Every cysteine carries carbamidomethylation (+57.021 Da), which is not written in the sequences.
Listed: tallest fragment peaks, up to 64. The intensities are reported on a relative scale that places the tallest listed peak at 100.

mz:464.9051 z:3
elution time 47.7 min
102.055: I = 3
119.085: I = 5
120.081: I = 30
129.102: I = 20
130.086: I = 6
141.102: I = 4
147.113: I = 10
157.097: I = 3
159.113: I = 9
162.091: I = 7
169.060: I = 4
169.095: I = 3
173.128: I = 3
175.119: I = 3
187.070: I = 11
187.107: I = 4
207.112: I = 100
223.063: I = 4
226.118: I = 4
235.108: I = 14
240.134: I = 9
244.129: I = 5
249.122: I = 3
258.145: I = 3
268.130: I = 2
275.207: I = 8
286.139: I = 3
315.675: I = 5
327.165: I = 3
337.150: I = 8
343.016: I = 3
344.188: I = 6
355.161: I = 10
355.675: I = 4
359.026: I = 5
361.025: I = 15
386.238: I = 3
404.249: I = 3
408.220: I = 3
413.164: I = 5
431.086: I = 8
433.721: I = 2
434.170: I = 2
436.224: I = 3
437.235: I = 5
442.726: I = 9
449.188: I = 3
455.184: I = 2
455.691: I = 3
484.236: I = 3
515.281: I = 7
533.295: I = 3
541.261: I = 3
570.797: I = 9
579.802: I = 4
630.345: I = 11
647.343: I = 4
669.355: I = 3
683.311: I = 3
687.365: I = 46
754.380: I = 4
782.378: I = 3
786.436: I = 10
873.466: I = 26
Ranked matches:
1) SFEGVSVGPEEKK: 99%
Mods: none
Formula: C61H97N15O22
Calculated mass: 1391.6933 Da
Error: +0.2 ppm
Intensity explained: 74%
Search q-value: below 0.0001
Source protein: Acyl-CoA dehydrogenase (BATR1942_02810, A0ABM5LUK9)
Organism: Bacillus atrophaeus
Measured neutral mass: 1391.693 Da
Order not shown by the fragments: S1-F2, G4-V5
Fragment ions:
102.055: I = 3 = imm E
119.085: I = 5 = ?
120.081: I = 30 = imm F
129.102: I = 20 = y1-H2O
130.086: I = 6 = y1-NH3
141.102: I = 4 = ?
147.113: I = 10 = y1
157.097: I = 3 = int GV
159.113: I = 9 = int VS-CO
162.091: I = 7 = ?
169.060: I = 4 = int EG-H2O
169.095: I = 3 = int VS-H2O
173.128: I = 3 = ?
175.119: I = 3 = ?
187.070: I = 11 = int EG
187.107: I = 4 = int VS
207.112: I = 100 = a2
223.063: I = 4 = ?
226.118: I = 4 = int GVS-H2O
235.108: I = 14 = b2
240.134: I = 9 = ?
244.129: I = 5 = int GVS
249.122: I = 3 = ?
258.145: I = 3 = y4-H2O^2+
268.130: I = 2 = int EGV-H2O
275.207: I = 8 = y2
286.139: I = 3 = int EGV
315.675: I = 5 = y5^2+
327.165: I = 3 = ?
337.150: I = 8 = ?
343.016: I = 3 = ?
344.188: I = 6 = y6^2+
355.161: I = 10 = ?
355.675: I = 4 = ?
359.026: I = 5 = ?
361.025: I = 15 = ?
386.238: I = 3 = y3-H2O
404.249: I = 3 = y3
408.220: I = 3 = ?
413.164: I = 5 = int GPEE
431.086: I = 8 = ?
433.721: I = 2 = ?
434.170: I = 2 = ?
436.224: I = 3 = ?
437.235: I = 5 = y8^2+
442.726: I = 9 = ?
449.188: I = 3 = ?
455.184: I = 2 = ?
455.691: I = 3 = ?
484.236: I = 3 = int PEEK
515.281: I = 7 = y10^2+
533.295: I = 3 = y4
541.261: I = 3 = ?
570.797: I = 9 = y11-H2O^2+
579.802: I = 4 = y11^2+
630.345: I = 11 = y5
647.343: I = 4 = ?
669.355: I = 3 = y6-H2O
683.311: I = 3 = ?
687.365: I = 46 = y6
754.380: I = 4 = ?
782.378: I = 3 = ?
786.436: I = 10 = y7
873.466: I = 26 = y8

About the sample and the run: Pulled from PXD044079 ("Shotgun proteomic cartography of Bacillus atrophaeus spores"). Species of origin: Bacillus atrophaeus ATCC 9372. The proteins underwent trypsin digestion. What were the spectra measured on? Q Exactive HF.